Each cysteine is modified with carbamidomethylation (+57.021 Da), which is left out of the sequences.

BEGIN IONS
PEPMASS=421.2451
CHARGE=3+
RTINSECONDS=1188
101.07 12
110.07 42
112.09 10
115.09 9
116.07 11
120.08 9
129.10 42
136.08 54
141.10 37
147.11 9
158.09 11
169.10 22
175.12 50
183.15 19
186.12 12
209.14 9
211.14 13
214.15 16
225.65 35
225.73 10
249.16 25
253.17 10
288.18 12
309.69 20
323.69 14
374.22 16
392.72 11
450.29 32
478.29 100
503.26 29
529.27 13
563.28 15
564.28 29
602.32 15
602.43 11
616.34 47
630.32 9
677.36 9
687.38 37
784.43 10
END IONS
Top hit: LRAHPALEQAR [very strong, 99%]
Mods: none; Formula: C54H92N20O15; Precursor error: +6.6 ppm; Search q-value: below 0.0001; Order not shown by the fragments: L1-H4, Q9-A10
Identified fragments: 175.12 y1, 374.22 y3, 503.26 y4, 616.34 y5, 687.38 y6, 784.43 y7, 392.72 y7++, 478.29 b4, 288.18 b5++, 323.69 b6++, 158.09 y1-NH3, 253.17 b2-NH3, 450.29 a4, 141.10 int(PA-CO), 169.10 int(PA), 101.07 immonium Q, 110.07 immonium H, 112.09 immonium R-NH3

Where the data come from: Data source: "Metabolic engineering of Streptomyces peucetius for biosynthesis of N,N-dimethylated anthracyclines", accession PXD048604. This one is from Streptomyces peucetius subsp. caesius. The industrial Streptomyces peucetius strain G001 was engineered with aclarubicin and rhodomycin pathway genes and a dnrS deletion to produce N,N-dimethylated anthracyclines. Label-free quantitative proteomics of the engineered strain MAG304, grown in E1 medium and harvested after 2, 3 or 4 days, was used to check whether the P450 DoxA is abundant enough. Enzymatic digestion was performed using trypsin. Fragmentation was carried out by HCD, with Q Exactive HF as the instrument.